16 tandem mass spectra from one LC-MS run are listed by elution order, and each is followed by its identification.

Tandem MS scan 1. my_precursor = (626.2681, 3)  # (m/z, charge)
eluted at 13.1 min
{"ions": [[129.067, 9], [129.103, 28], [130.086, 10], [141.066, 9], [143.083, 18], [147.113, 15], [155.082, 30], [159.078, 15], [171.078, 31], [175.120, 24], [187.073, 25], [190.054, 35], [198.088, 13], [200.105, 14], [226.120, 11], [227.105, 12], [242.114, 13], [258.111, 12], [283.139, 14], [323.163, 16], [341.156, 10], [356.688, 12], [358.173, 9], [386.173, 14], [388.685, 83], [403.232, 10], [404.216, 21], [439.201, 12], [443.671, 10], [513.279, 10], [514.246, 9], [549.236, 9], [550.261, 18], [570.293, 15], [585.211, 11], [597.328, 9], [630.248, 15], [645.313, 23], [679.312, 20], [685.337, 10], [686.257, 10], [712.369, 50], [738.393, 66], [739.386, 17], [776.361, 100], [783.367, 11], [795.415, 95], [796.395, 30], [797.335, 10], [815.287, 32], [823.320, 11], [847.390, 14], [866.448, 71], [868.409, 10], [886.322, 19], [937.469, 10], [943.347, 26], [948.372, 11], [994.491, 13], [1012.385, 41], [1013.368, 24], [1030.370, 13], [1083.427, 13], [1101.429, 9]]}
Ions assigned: 147.113 [y1 +K]; 403.232 [y4 +GAQ]; 550.261 [y5 +M[Oxidation]]; 679.312 [y6 +E]; 776.361 [y7 +P]; 388.685 [y7 2+]; 847.390 [y8 +A]; 190.054 [b1 +[Acetyl]-M[Oxidation]]; 686.257 [b5]; 815.287 [b6 +E]; 886.322 [b7 +A]; 443.671 [b7 2+]; 943.347 [b8 +G]; 1030.370 [b9 +S]; 1101.429 [b10 +A]; 129.103 [y1-H2O]; 130.086 [y1-NH3]; 712.369 [y7-CH4SO]; 356.688 [y7-CH4SO 2+]; 1012.385 [b9-H2O]; 258.111 [int EAG]
Call: [Acetyl]-M[Oxidation]EEHTEAGSAPEM[Oxidation]GAQK (prob. 99%)

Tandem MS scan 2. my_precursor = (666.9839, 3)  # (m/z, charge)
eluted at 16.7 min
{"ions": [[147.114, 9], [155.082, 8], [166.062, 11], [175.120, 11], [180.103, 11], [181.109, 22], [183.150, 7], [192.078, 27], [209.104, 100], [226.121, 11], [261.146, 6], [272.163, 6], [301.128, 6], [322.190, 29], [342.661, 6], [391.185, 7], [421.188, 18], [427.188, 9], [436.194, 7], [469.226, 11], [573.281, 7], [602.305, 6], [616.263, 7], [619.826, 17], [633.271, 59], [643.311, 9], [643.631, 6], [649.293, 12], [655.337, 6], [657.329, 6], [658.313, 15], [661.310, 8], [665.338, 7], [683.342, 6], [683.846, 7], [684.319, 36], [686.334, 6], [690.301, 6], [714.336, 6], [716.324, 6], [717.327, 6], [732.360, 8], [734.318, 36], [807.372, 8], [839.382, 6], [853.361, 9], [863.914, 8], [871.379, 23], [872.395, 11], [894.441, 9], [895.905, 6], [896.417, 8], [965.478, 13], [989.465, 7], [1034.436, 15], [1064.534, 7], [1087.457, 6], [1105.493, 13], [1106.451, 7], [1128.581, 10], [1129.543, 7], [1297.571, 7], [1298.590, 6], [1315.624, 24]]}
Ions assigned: 147.114 [y1 +K]; 421.188 [y3 +C[Carbamidomethyl]N]; 633.271 [y5 +PD]; 734.318 [y6 +T]; 871.379 [y7 +H]; 436.194 [y7 2+]; 1034.436 [y8 +Y]; 1105.493 [y9 +A]; 1315.624 [y11 +PL]; 658.313 [y11 2+]; 839.382 [y14 2+ +M[Oxidation]SQ]; 895.905 [y15 2+ +L]; 209.104 [b2 +AH]; 322.190 [b3 +L]; 469.226 [b4 +M[Oxidation]]; 684.319 [b6 +SQ]; 342.661 [b6 2+]; 391.185 [b7 2+ +P]; 894.441 [b8 +L]; 965.478 [b9 +A]; 683.846 [b12 2+ +YHT]; 732.360 [b13 2+ +P]; 853.361 [y7-H2O]; 427.188 [y7-H2O 2+]; 1087.457 [y9-H2O]; 1298.590 [y11-NH3]; 863.914 [y15-CH4SO 2+]; 181.109 [a2]; 661.310 [precursor-NH3 3+]; 226.121 [int QP]
Call: AHLM[Oxidation]SQPLAYHTPDC[Carbamidomethyl]NK (prob. 99%)

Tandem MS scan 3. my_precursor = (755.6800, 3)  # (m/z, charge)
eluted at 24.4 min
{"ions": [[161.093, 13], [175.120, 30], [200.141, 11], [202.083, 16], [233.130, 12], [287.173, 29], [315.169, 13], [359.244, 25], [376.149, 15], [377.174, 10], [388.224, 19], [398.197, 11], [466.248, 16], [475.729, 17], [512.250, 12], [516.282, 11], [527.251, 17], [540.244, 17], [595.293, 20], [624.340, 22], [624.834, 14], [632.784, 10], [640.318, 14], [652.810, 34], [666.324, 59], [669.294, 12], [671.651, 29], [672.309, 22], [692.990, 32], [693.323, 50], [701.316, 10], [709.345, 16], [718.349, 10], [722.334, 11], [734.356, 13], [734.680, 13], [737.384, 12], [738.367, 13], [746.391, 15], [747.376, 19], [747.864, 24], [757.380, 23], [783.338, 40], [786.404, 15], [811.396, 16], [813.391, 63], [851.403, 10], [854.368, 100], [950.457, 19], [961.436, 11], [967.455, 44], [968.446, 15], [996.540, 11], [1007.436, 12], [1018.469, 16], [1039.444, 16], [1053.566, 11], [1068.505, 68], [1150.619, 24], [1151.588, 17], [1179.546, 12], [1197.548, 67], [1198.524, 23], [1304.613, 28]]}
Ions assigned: 175.120 [y1 +R]; 466.248 [y4 +YAG]; 595.293 [y5 +E]; 666.324 [y6 +A]; 813.391 [y7 +F]; 950.457 [y8 +H]; 475.729 [y8 2+]; 540.244 [y9 2+ +E]; 1304.613 [y12 +PGA]; 652.810 [y12 2+]; 709.345 [y13 2+ +L]; 851.403 [y15 2+ +HM[Oxidation]]; 398.197 [y7-H2O 2+]; 161.093 [a2]
Call: TSPYDHM[Oxidation]LPGAEHFAEYAGR (prob. 99%)
Further peaks fit a co-eluting peptide: SGGIETIANEYSDR/2 at m/z 756.36, with 202.083 [b3]; 315.169 [b4]; 783.338 [y6]; 854.368 [y7]; 967.455 [y8]; 1068.505 [y9]; 1197.548 [y10]

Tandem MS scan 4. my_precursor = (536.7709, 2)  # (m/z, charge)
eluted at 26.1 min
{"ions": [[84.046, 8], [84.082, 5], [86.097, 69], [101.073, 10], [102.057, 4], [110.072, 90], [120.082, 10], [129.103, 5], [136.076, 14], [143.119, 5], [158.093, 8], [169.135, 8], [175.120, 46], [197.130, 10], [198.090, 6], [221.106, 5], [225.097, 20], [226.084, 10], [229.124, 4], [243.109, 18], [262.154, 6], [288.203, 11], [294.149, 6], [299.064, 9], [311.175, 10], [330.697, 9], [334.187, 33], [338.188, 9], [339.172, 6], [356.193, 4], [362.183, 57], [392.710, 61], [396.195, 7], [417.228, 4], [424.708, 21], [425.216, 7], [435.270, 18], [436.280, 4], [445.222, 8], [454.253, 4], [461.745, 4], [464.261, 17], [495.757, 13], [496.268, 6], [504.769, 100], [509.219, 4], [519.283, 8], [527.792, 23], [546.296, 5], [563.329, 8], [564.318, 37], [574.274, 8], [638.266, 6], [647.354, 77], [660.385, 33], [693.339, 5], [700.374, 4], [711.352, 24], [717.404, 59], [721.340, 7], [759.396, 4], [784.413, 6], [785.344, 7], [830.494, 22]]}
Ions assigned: 175.120 [y1 +R]; 288.203 [y2 +L]; 435.270 [y3 +F]; 564.318 [y4 +E]; 711.352 [y5 +M[Oxidation]]; 424.708 [y6 2+ +H]; 362.183 [b3 +[Gln->pyro-Glu]-QLH]; 509.219 [b4 +M[Oxidation]]; 638.266 [b5 +E]; 785.344 [b6 +F]; 158.093 [y1-NH3]; 546.296 [y4-H2O]; 647.354 [y5-CH4SO]; 693.339 [y5-H2O]; 784.413 [y6-CH4SO]; 392.710 [y6-CH4SO 2+]; 445.222 [b4-CH4SO]; 84.046 [a1]; 197.130 [a2]; 334.187 [a3]; 504.769 [precursor-CH4SO 2+]; 86.097 [imm L/I]; 101.073 [imm Q]; 102.057 [imm E]; 110.072 [imm H]; 120.082 [imm F]
Call: [Gln->pyro-Glu]-QLHM[Oxidation]EFLR (prob. 99%)
Further peaks fit a co-eluting peptide: QNIGPVAAFR/2 at m/z 536.80, with 243.109 [b2]; 356.193 [b3]; 464.261 [y4]; 563.329 [y5]; 660.385 [y6]; 717.404 [y7]; 830.494 [y8]

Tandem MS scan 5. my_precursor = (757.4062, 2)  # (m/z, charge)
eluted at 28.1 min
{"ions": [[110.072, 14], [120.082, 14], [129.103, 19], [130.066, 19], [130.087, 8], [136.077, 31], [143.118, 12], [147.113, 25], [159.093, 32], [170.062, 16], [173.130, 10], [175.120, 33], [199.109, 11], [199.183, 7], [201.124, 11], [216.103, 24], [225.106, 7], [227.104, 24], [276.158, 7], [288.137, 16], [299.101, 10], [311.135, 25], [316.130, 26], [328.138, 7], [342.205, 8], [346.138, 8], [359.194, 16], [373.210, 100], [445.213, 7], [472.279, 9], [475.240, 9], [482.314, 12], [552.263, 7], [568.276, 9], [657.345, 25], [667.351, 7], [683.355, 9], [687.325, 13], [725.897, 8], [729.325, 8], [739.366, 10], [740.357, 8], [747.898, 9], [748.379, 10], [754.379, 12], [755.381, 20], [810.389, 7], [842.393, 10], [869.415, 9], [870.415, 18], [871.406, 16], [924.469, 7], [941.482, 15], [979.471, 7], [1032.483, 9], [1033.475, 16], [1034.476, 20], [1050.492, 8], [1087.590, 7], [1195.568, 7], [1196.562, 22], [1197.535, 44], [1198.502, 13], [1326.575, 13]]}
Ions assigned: 147.113 [y1 +K]; 276.158 [y2 +E]; 373.210 [y3 +P]; 472.279 [y4 +V]; 1087.590 [y9]; 657.345 [y11 2+ +PE]; 201.124 [b2 +LS]; 129.103 [y1-H2O]; 130.087 [y1-NH3]; 173.130 [a2]; 729.325 [int PELM[Oxidation]NQ]
Call: LSPELM[Oxidation]NQLVPEK (prob. 99%)

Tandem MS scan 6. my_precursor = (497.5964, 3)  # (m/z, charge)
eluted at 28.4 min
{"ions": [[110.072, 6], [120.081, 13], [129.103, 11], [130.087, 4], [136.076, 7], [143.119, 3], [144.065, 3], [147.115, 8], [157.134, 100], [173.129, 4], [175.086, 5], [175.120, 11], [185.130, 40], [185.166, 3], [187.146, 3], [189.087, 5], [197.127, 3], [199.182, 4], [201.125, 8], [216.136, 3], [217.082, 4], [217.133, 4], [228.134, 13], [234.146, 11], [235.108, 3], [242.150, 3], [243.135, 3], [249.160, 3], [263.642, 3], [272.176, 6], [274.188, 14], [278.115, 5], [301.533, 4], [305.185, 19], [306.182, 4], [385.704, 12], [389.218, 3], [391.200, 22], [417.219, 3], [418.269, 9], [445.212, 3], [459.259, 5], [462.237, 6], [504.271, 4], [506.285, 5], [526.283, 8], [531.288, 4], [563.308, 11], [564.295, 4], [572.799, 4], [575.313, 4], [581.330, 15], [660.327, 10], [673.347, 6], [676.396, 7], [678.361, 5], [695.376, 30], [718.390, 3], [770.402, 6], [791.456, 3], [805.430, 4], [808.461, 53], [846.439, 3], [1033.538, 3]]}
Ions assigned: 175.120 [y1 +R]; 272.176 [y2 +P]; 506.285 [y4 +PH]; 563.308 [y5 +G]; 676.396 [y6 +L]; 805.430 [y7 +E]; 1033.538 [y9 +DL]; 217.082 [b2 +DT]; 572.799 [y10-NH3 2+]; 189.087 [a2]; 110.072 [imm H]
Call: DTLQDLELGPHPR (prob. 90%)
Further peaks fit a co-eluting peptide: AILNYIASK/2 at m/z 496.80, with 147.115 [y1]; 185.130 [b2]; 234.146 [y2]; 305.185 [y3]; 418.269 [y4]; 581.330 [y5]; 695.376 [y6]; 808.461 [y7]

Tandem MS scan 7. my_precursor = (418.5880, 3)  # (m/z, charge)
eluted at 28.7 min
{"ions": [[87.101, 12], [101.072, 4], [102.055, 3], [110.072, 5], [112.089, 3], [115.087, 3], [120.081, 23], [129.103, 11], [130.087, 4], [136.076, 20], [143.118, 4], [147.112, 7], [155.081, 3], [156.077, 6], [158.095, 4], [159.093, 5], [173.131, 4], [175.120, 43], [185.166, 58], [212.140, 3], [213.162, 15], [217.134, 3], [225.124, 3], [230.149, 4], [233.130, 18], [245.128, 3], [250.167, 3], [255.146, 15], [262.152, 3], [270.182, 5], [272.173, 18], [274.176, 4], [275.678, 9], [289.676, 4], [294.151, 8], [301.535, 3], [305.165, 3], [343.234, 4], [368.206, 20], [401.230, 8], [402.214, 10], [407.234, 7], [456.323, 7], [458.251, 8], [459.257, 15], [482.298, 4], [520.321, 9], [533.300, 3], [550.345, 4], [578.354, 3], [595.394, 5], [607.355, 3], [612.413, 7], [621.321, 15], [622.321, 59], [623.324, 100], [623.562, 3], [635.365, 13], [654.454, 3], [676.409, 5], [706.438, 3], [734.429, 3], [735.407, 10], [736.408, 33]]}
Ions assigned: 147.112 [y1 +K]; 294.151 [y2 +M[Oxidation]]; 407.234 [y3 +L]; 520.321 [y4 +L]; 676.409 [y6 +GV]; 368.206 [b4]; 233.130 [b5 2+ +P]; 289.676 [b6 2+ +I]; 635.365 [b7 +G]; 734.429 [b8 +V]; 129.103 [y1-H2O]; 130.087 [y1-NH3]; 230.149 [y2-CH4SO]; 343.234 [y3-CH4SO]; 456.323 [y4-CH4SO]; 612.413 [y6-CH4SO]; 706.438 [a8]; 112.089 [imm R-NH3]
Call: GRPGPIGVLLM[Oxidation]K (prob. 90%)

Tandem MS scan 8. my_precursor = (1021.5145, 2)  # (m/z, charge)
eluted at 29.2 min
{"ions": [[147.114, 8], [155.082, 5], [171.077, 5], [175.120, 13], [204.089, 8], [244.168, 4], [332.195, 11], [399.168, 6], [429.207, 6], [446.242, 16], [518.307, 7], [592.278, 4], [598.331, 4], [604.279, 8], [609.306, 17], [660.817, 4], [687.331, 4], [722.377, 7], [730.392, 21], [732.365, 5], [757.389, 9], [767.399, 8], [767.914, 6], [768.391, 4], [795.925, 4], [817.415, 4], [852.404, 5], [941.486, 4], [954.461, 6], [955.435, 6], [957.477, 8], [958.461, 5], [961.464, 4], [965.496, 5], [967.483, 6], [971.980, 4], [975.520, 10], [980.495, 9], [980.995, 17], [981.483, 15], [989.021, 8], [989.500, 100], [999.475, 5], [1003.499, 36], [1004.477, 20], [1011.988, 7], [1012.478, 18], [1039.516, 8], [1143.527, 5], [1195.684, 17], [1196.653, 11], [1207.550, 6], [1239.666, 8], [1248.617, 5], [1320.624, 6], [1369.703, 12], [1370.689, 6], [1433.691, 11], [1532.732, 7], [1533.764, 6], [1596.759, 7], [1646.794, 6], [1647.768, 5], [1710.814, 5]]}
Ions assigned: 147.114 [y1 +K]; 332.195 [y3 +GQ]; 446.242 [y4 +N]; 609.306 [y5 +Y]; 722.377 [y6 +L]; 1039.516 [y9 +GM[Oxidation]L]; 518.307 [b4]; 730.392 [b6 +PD]; 817.415 [b7 +S]; 1003.499 [b9 +AD]; 1207.550 [b11 +GM[Oxidation]]; 604.279 [b11 2+]; 1320.624 [b12 +L]; 660.817 [b12 2+]; 1433.691 [b13 +L]; 1596.759 [b14 +Y]; 1710.814 [b15 +N]; 429.207 [y4-NH3]; 592.278 [y5-NH3]; 975.520 [y9-CH4SO]; 1248.617 [y12-CH4SO]; 598.331 [b5-NH3]; 1369.703 [b13-CH4SO]; 989.500 [precursor-CH4SO 2+]
Call: ITFRPDSADGM[Oxidation]LLYNGQK (prob. 99%)

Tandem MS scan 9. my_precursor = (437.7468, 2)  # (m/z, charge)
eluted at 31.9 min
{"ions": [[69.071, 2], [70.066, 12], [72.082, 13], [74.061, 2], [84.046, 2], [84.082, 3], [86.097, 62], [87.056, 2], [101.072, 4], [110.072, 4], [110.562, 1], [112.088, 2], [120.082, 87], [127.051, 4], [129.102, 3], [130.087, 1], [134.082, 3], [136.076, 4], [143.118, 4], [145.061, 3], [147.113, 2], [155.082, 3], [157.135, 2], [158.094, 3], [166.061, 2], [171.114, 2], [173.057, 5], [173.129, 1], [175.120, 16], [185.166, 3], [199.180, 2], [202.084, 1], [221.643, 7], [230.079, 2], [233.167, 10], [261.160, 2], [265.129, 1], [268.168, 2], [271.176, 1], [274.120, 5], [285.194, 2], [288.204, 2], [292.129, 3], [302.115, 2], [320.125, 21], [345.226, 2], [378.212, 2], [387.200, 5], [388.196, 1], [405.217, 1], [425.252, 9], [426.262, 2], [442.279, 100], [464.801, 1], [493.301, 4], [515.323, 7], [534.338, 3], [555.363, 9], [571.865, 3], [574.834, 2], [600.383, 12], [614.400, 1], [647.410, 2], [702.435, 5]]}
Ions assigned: 175.120 [y1 +R]; 288.204 [y2 +L]; 345.226 [y3 +G]; 442.279 [y4 +P]; 221.643 [y4 2+]; 555.363 [y5 +I]; 702.435 [y6 +F]; 173.057 [b2 +GD]; 320.125 [b3 +F]; 158.094 [y1-NH3]; 271.176 [y2-NH3]; 425.252 [y4-NH3]; 302.115 [b3-H2O]; 145.061 [a2]; 292.129 [a3]; 143.118 [int GL-CO]; 155.082 [int PG]; 171.114 [int GL]; 233.167 [int FI-CO]; 261.160 [int FI]; 268.168 [int IPG]; 70.066 [imm P]; 86.097 [imm L/I]; 112.088 [imm R-NH3]; 120.082 [imm F]
Call: GDFIPGLR (prob. 99%)

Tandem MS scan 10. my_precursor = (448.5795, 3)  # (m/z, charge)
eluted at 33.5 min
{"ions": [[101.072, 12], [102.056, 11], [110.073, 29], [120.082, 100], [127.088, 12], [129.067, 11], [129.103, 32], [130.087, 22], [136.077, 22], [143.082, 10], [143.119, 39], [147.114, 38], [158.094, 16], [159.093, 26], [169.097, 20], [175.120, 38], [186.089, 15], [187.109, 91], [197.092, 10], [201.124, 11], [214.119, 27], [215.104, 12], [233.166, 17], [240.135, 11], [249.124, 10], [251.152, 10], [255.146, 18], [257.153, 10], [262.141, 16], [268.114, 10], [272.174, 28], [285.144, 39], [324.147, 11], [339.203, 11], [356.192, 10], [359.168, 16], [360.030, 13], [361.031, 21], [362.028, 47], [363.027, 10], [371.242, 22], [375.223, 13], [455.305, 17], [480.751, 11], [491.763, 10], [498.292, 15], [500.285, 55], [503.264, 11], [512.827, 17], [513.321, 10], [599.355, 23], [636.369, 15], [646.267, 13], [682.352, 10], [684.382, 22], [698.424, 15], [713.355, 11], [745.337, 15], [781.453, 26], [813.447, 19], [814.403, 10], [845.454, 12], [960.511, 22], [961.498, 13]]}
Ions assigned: 147.114 [y1 +K]; 684.382 [y5]; 480.751 [y7 2+ +FE]; 214.119 [b2 +VN]; 129.103 [y1-H2O]; 130.087 [y1-NH3]; 197.092 [b2-NH3]; 102.056 [imm E]; 110.073 [imm H]; 120.082 [imm F]; 159.093 [imm W]
Call: VNAVFEWHITK (prob. 90%)

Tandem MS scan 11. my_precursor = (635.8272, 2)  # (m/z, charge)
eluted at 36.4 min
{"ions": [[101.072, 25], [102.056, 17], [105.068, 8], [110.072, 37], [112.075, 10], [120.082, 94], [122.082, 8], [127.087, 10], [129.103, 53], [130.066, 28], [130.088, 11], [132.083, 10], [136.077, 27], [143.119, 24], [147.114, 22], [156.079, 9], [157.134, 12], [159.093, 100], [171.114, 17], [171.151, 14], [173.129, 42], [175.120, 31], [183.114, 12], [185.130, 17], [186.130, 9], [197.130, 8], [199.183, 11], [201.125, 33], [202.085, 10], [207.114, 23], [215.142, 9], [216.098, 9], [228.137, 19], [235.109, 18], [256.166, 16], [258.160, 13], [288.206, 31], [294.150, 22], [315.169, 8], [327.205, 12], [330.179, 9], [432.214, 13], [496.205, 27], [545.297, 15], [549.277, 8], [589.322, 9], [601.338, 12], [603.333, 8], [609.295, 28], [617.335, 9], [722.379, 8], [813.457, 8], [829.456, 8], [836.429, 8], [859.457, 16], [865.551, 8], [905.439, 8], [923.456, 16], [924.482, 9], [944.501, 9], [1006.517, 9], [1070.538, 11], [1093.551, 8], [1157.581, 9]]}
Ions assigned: 147.114 [y1 +K]; 294.150 [y2 +M[Oxidation]]; 496.205 [y4 +SD]; 609.295 [y5 +I]; 722.379 [y6 +I]; 836.429 [y7 +N]; 923.456 [y8 +S]; 1070.538 [y9 +F]; 201.125 [b2 +IS]; 549.277 [b5 +FSN]; 129.103 [y1-H2O]; 130.088 [y1-NH3]; 432.214 [y4-CH4SO]; 545.297 [y5-CH4SO]; 859.457 [y8-CH4SO]; 905.439 [y8-H2O]; 183.114 [b2-H2O]; 330.179 [b3-H2O]; 173.129 [a2]; 315.169 [int SNI]; 120.082 [imm F]
Call: ISFSNIISDM[Oxidation]K (prob. 99%)

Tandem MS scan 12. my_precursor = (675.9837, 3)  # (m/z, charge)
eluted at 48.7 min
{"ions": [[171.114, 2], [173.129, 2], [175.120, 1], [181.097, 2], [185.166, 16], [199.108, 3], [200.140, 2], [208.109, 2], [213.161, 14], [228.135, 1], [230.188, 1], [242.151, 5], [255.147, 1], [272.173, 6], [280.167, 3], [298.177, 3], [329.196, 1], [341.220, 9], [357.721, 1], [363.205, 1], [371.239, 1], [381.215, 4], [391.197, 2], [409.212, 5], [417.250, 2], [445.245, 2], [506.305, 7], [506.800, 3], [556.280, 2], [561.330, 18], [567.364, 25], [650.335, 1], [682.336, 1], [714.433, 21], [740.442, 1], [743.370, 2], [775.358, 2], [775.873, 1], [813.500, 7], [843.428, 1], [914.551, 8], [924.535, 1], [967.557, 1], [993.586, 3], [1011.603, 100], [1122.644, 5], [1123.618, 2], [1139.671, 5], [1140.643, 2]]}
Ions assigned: 175.120 [y1 +R]; 272.173 [y2 +P]; 682.336 [y11 2+]; 775.358 [y12 2+ +W]; 255.147 [y2-NH3]; 743.370 [y12-CH4SO 2+]
Call: EM[Oxidation]SLWESLGESWM[Oxidation]RPR (prob. 90%)
Further peaks fit a co-eluting peptide: VLQPTVFPVVPR/2 at m/z 676.42, with 213.161 [b2]; 341.220 [b3]; 371.239 [y3]; 567.364 [y5]; 714.433 [y6]; 813.500 [y7]; 914.551 [y8]; 1011.603 [y9]

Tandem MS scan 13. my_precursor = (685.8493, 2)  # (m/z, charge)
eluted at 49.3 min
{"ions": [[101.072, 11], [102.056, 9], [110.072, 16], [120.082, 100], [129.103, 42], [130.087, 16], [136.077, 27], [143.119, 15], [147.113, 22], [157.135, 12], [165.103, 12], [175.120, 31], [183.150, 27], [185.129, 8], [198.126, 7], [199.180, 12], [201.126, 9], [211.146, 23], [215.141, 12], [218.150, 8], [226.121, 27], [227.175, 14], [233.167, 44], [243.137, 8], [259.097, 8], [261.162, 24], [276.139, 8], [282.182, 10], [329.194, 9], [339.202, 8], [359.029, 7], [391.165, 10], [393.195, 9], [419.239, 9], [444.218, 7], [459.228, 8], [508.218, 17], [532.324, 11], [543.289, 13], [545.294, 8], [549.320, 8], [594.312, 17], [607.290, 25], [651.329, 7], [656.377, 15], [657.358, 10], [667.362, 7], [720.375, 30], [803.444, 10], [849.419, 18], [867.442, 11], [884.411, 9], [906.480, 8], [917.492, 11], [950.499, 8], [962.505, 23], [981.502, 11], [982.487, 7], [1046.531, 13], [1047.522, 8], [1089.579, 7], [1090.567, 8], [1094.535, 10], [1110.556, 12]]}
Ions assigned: 175.120 [y1 +R]; 393.195 [y3 +M[Oxidation]A]; 508.218 [y4 +D]; 607.290 [y5 +V]; 720.375 [y6 +L]; 867.442 [y7 +F]; 261.162 [b2 +LF]; 329.194 [y3-CH4SO]; 543.289 [y5-CH4SO]; 656.377 [y6-CH4SO]; 803.444 [y7-CH4SO]; 917.492 [y8-CH4SO]; 1046.531 [y9-CH4SO]; 233.167 [a2]; 391.165 [int FEN]; 102.056 [imm E]; 120.082 [imm F]
Call: LFENFLVDM[Oxidation]AR (prob. 99%)

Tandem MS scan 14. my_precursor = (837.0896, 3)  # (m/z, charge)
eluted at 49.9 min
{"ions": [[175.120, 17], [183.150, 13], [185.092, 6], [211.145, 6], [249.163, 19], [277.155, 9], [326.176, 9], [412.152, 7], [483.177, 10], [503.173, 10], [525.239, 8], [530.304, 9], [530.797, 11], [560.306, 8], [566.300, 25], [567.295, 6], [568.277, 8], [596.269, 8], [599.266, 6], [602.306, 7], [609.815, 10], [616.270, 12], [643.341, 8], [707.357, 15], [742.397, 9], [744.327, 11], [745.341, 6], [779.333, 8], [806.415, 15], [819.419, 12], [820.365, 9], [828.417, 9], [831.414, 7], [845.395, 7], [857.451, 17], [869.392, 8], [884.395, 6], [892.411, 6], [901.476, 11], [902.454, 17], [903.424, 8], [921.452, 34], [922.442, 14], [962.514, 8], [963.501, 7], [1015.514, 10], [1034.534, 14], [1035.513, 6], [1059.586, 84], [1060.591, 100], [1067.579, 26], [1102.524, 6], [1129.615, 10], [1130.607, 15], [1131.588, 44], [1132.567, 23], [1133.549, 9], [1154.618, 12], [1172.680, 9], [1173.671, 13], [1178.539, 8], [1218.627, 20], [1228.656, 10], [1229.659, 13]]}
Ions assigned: 175.120 [y1 +R]; 560.306 [y5]; 707.357 [y6 +M[Oxidation]]; 806.415 [y7 +V]; 921.452 [y8 +D]; 1034.534 [y9 +I]; 1131.588 [y10 +P]; 566.300 [y10 2+]; 1218.627 [y11 +S]; 609.815 [y11 2+]; 277.155 [b2 +IY]; 779.333 [b6]; 892.411 [b7 +I]; 1178.539 [b10 +QTG]; 903.424 [y8-H2O]; 1154.618 [y11-CH4SO]; 857.451 [y16-NH3 2+]; 828.417 [b7-CH4SO]; 249.163 [a2]; 831.414 [precursor-NH3 3+]; 326.176 [int PID]; 616.270 [int PEEM[Oxidation]I]; 744.327 [int PEEM[Oxidation]IQ]
Call: IYPEEM[Oxidation]IQTGISPIDVM[Oxidation]NSIAR (prob. 99%)

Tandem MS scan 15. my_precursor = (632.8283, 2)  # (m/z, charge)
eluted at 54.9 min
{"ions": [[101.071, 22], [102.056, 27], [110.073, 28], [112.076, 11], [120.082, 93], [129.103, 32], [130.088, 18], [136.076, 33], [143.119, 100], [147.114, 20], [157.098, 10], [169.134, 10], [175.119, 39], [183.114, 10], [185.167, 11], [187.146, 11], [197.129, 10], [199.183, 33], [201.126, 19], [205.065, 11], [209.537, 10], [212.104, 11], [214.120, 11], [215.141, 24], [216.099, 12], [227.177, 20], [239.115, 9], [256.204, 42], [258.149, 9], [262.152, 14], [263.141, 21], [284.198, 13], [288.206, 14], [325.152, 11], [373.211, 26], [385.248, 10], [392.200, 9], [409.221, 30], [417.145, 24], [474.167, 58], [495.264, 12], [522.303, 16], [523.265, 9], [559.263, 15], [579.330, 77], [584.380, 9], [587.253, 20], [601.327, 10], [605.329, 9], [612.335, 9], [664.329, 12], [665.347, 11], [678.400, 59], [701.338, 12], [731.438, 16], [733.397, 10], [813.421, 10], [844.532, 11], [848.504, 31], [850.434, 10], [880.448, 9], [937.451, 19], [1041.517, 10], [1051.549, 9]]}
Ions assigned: 175.119 [y1 +R]; 262.152 [y2 +S]; 409.221 [y3 +F]; 522.303 [y4 +I]; 579.330 [y5 +G]; 678.400 [y6 +V]; 848.504 [y8 +GL]; 417.145 [b4]; 474.167 [b5 +G]; 587.253 [b6 +L]; 392.200 [y3-NH3]; 101.071 [imm Q]; 120.082 [imm F]
Call: [Gln->pyro-Glu]-QTGM[Oxidation]GLVGIFSR (prob. 99%)

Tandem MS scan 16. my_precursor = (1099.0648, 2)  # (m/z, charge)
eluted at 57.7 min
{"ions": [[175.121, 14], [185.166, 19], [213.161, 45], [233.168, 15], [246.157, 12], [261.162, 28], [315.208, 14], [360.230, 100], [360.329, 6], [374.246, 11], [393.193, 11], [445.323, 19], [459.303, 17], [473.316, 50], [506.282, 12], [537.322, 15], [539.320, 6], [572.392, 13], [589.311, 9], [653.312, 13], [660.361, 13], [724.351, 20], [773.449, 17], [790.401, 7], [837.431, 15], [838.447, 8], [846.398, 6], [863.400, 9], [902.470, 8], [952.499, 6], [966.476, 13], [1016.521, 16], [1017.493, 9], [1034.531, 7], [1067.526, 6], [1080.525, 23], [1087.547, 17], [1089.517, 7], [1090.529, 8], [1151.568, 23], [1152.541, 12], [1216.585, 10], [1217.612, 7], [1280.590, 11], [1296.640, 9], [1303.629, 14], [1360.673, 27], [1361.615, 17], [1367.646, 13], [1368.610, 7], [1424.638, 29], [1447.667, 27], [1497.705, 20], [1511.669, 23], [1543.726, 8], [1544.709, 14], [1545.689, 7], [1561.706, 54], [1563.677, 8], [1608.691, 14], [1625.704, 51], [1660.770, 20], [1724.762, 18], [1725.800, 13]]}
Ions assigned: 175.121 [y1 +R]; 246.157 [y2 +A]; 393.193 [y3 +M[Oxidation]]; 506.282 [y4 +L]; 653.312 [y5 +M[Oxidation]]; 724.351 [y6 +A]; 837.431 [y7 +L]; 966.476 [y8 +E]; 1080.525 [y9 +N]; 1151.568 [y10 +A]; 1280.590 [y11 +E]; 1367.646 [y12 +S]; 1424.638 [y13 +G]; 1511.669 [y14 +S]; 1625.704 [y15 +N]; 1724.762 [y16 +V]; 213.161 [b2 +VI]; 360.230 [b3 +F]; 473.316 [b4 +L]; 572.392 [b5 +V]; 773.449 [b7 +NS]; 1360.673 [b13]; 589.311 [y5-CH4SO]; 1016.521 [y9-CH4SO]; 1303.629 [y12-CH4SO]; 1608.691 [y15-NH3]; 185.166 [a2]; 1090.529 [precursor-NH3 2+]; 261.162 [int IF]; 374.246 [int IFL]
Call: VIFLVNSGSEANELAM[Oxidation]LM[Oxidation]AR (prob. 99%)

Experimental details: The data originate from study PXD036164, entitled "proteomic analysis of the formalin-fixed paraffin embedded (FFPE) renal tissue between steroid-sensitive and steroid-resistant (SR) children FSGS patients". The sample derives from Homo sapiens. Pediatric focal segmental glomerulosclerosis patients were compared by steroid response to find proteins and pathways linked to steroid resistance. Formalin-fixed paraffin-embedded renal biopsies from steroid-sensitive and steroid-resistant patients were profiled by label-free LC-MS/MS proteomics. Experimental condition: material: kidney biopsy, formalin-fixed paraffin-embedded; clinical group: focal segmental glomerulosclerosis (children). The protease here was trypsin. Which instrument and fragmentation? Q Exactive HF and HCD.